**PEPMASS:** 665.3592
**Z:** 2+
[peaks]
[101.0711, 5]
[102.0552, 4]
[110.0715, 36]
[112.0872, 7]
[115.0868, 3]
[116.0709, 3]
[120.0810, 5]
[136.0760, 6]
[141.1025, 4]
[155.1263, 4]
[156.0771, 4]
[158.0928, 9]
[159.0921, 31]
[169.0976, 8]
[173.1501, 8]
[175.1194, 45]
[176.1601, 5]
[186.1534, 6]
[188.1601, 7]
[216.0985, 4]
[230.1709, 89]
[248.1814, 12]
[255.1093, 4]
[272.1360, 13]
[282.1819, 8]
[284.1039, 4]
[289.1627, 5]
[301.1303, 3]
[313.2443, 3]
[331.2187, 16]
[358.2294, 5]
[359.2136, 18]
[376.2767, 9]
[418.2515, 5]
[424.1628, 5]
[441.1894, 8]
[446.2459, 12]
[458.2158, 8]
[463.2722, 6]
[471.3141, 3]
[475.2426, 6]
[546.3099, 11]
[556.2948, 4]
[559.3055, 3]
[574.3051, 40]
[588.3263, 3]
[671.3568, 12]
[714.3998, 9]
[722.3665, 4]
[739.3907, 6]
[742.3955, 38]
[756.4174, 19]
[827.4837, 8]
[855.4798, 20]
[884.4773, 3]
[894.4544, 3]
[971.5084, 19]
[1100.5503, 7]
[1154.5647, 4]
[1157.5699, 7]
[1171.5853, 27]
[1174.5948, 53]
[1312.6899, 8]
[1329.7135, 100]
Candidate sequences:
  (+229.16)-ESQPAIWNR (confidence 99%)
Modified residues: a TMT 6/10/11-plex tag on the N-terminus
Error: -0.1 ppm
Explained intensity: 69%
Bond coverage: 8 of 8
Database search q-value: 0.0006
Measured neutral mass: 1328.704 Da
Residues whose order the peaks leave open: none
Peak assignments:
| m/z | ion |
|---|---|
| 175.1194 | y1 |
| 289.1627 | y2 |
| 475.2426 | y3 |
| 588.3263 | y4 |
| 756.4174 | y6 |
| 884.4773 | y7 |
| 971.5084 | y8 |
| 359.2136 | b1 |
| 446.2459 | b2 |
| 574.3051 | b3 |
| 671.3568 | b4 |
| 742.3955 | b5 |
| 855.4798 | b6 |
| 158.0928 | y1-17 |
| 272.1360 | y2-17 |
| 458.2158 | y3-17 |
| 739.3907 | y6-17 |
| 556.2948 | b3-18 |
| 331.2187 | a1 |
| 418.2515 | a2 |
| 546.3099 | a3 |
| 714.3998 | a5 |
| 827.4837 | a6 |
| 1329.7135 | p |
| 141.1025 | PA-28 internal |
| 169.0976 | PA internal |
| 216.0985 | SQ internal |
| 282.1819 | PAI internal |
| 301.1303 | WN internal |
| 101.0711 | imm Q |
| 102.0552 | imm E |
| 112.0872 | imm R-17 |
| 159.0921 | imm W |
| 230.1709 | intact tag |

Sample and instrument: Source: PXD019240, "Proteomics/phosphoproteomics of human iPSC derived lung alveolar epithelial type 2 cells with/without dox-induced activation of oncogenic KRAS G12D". Organism: Homo sapiens. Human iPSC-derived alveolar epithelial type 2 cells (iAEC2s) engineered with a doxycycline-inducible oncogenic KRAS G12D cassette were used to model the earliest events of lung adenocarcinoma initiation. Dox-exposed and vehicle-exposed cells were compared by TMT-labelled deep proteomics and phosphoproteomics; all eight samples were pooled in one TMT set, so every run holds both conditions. The sample: strain: iPSC line with NKX2-1 GFP and SFTPC tdTomato reporters; material: iPSC-derived alveolar epithelial type 2 cells; genotype: doxycycline-inducible KRAS G12D in AAVS1; extract: whole proteome; tmt mix: doxycycline vs vehicle. Digestion protease: trypsin. The instrument used was Q Exactive HF-X. Charge deconvolution was applied to those fragments whose charge was readable.